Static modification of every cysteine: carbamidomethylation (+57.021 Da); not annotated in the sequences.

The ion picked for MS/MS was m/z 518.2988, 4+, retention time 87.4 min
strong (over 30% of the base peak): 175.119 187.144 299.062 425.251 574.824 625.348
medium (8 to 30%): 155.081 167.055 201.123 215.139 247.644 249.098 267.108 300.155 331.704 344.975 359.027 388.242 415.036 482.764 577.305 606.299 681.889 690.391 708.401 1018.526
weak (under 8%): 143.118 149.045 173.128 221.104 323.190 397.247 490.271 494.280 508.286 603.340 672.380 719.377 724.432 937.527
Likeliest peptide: EHKLSLITIADLIEYRR
Chance of being right: 0.99
Not ruled out: none close
PTMs: none; Formula: C93H156N26O27; Monoisotopic mass: 2069.1633 Da; Intensity explained: 72%; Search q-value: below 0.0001; Source protein: 3,4-dihydroxy-2-butanone 4-phosphate synthase (ribBA, Q1D6W6); Species: Myxococcus xanthus; Precursor neutral mass: 2069.166 Da; Residues the ladder does not order: E1-H2, K3-L4, S5-L6, I9-A10, Y15-R16
Fragment ions:
ion	m/z
y10(2+)	625.35
y6(2+)	425.25
y9(2+)	574.82
internal-IT-28	187.14
y1	175.12
y7(2+)	482.76
internal-IT	215.14
b6-18	690.39
b2-18	249.10
y11(2+)	681.89
y4-17	606.30
y8-17	1018.53
b2	267.11
internal-LS	201.12
internal-IAD	300.16
b5-18	577.31
y3(2+)	247.64
b6	708.40
b4	508.29
b4-18	490.27
internal-LS-28	173.13
b13(2+)	724.43
y3	494.28
y5-17	719.38

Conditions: Sampled organism(s): Myxococcus xanthus DK 1622. Cleaved with trypsin. The spectra were recorded on Q Exactive.